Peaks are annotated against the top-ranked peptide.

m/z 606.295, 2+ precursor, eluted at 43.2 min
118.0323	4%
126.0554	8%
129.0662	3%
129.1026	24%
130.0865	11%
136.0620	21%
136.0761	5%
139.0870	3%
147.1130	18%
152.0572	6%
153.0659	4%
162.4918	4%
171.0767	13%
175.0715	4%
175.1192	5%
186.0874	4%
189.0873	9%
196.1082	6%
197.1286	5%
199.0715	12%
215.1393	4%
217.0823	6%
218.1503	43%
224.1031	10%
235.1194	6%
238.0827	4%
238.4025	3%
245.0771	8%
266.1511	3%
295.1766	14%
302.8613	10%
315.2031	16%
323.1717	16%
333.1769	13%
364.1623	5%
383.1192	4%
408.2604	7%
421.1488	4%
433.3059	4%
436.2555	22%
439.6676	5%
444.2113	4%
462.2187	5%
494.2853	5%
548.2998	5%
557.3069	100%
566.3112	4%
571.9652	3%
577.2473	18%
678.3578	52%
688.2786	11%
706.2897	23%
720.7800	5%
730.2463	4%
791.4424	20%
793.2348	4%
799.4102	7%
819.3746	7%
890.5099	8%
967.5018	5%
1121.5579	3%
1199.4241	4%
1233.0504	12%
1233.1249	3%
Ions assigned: 147.1130 -> y1; 218.1503 -> y2; 315.2031 -> y3; 678.3578 -> y6; 791.4424 -> y7; 890.5099 -> y8; 494.2853 -> y9^2; 421.1488 -> b4; 129.1026 -> y1-H2O; 130.0865 -> y1-NH3; 224.1031 -> b3-H3PO4; 323.1717 -> b4-H3PO4; 436.2555 -> b5-H3PO4; 799.4102 -> b8-H3PO4; 967.5018 -> b10-H3PO4; 557.3069 -> parent-H3PO4^2; 197.1286 -> PV internal; 235.1194 -> PH internal; 364.1623 -> PHE internal
Assignment: GS(ph)PVLPHEPAK
ID confidence: 99%
PTMs: phosphorylation on S2 | Monoisotopic mass: 1210.5747 Da | Share of listed intensity explained: 55% | Cleavages seen: 7 of 10 | Protein match: TRAF2 and NCK-interacting protein kinase (TNIK, Q9UKE5) | Taxon: Homo sapiens | Order not shown by the fragments: G1-S2, P6-E8

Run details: The biological source of the sample is Homo sapiens. Recorded for this sample: material: brain tissue, entorhinal cortex; clinical group: Alzheimer's disease (Braak stage III-IV); extract: Fe(III)-IMAC phosphopeptide enrichment. Proteins were digested with trypsin. The instrument in this experiment was Q Exactive HF; ions were fragmented by HCD.